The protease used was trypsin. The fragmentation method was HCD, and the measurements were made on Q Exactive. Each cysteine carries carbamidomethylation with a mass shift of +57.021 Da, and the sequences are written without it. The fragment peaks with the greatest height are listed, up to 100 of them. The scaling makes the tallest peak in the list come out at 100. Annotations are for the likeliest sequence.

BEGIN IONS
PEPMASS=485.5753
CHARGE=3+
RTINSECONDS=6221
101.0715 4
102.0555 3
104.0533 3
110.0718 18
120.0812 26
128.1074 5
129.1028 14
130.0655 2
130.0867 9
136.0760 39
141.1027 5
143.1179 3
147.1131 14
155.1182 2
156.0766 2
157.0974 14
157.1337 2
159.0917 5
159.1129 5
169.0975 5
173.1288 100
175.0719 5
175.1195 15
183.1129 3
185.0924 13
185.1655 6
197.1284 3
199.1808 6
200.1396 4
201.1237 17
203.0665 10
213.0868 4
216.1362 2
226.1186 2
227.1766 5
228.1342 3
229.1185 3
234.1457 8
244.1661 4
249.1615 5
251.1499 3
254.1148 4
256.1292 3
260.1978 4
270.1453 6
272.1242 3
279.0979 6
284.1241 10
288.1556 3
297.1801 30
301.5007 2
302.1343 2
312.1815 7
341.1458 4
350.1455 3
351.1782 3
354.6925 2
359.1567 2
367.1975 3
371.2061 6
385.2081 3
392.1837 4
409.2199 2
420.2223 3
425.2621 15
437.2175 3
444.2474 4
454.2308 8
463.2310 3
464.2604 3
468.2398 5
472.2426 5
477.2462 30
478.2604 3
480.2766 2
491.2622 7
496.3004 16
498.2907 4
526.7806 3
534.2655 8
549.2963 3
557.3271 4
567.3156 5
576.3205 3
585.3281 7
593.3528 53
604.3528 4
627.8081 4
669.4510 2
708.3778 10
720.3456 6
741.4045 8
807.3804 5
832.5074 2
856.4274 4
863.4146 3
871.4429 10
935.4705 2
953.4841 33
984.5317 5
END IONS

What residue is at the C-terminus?
Lysine (K).

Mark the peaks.
110.0718 Imm-H | 129.1028 y1-H2O | 130.0867 y1-NH3 | 147.1131 y1 | 159.0917 Imm-W | 173.1288 a2 | 183.1129 b2-H2O | 201.1237 b2 | 216.1362 y2-H2O | 234.1457 y2 | 284.1241 internal-DSV-H2O | 288.1556 a3 | 302.1343 internal-DSV | 350.1455 internal-PDH | 371.2061 y6^2 | 420.2223 y3 | 437.2175 internal-DHLA | 463.2310 internal-PDHL | 468.2398 y8-H2O^2 | 477.2462 y8^2 | 491.2622 y4 | 526.7806 y9^2 | 534.2655 internal-PDHLA | 627.8081 y11^2 | 720.3456 internal-PDHLAW | 741.4045 y6 | 856.4274 y7 | 935.4705 y8-H2O | 953.4841 y8

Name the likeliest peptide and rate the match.
SIDSVPDHLAWSK
Conf.: 0.90